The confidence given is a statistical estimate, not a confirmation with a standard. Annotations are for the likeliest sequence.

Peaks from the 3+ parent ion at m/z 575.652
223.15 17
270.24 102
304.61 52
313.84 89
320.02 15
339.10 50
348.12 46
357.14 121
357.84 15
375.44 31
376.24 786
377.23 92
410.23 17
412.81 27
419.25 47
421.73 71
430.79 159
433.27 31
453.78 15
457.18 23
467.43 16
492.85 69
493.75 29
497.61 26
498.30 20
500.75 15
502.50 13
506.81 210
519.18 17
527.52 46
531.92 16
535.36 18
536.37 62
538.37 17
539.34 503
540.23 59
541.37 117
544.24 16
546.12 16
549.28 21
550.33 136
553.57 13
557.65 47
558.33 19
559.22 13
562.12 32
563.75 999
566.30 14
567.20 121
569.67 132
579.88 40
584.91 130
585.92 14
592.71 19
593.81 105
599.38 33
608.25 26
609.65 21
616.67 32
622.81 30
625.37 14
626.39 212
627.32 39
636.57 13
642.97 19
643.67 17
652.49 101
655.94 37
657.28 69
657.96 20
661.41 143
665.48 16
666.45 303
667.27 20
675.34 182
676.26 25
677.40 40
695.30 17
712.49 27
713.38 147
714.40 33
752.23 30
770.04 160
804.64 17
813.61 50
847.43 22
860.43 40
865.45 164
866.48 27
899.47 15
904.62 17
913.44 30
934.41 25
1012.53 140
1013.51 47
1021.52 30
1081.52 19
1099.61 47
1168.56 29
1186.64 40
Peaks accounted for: 376.24 y1 +K(tmt), 539.34 y2 +Y, 270.24 y2++, 626.39 y3 +S, 313.84 y3++, 713.38 y4 +S, 357.14 y4++, 860.43 y5 +F, 430.79 y5++, 599.38 y8++ +HSI, 655.94 y9++ +L, 712.49 y10++ +I, 770.04 y11++ +D, 813.61 y12++ +S, 865.45 b8, 433.27 b8++, 1012.53 b9 +F, 506.81 b9++, 1099.61 b10 +S, 550.33 b10++, 1186.64 b11 +S, 593.81 b11++, 675.34 b12++ +Y, 847.43 b8-H2O, 541.37 b10-H2O++, 1168.56 b11-H2O, 584.91 b11-H2O++, 666.45 b12-H2O++, 569.67 parent-H2O+++, 377.23 y1 iso1, 540.23 y2 iso1, 627.32 y3 iso1, 714.40 y4 iso1, 866.48 b8 iso1, 1013.51 b9 iso1
Possible peptides:
- VSDILHSIFSSYK(tmt): confident, 99%
Modified residues: a TMT 6/10/11-plex tag on K13
Theoretical neutral mass: 1723.9348 Da
Cleavages seen: 10 of 12
Observed mass: 1723.934 Da
Stretches of unproven order: H6-I8

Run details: Species of origin: Homo sapiens. Conditions of this sample: strain: SH-SY5Y; material: cell lysate; extract: streptavidin enrichment of probe-labelled proteins. Proteins were cut into peptides with trypsin. Acquired on Orbitrap Fusion Lumos with CID. Fragment masses are of low resolution, good to about 0.5 m/z.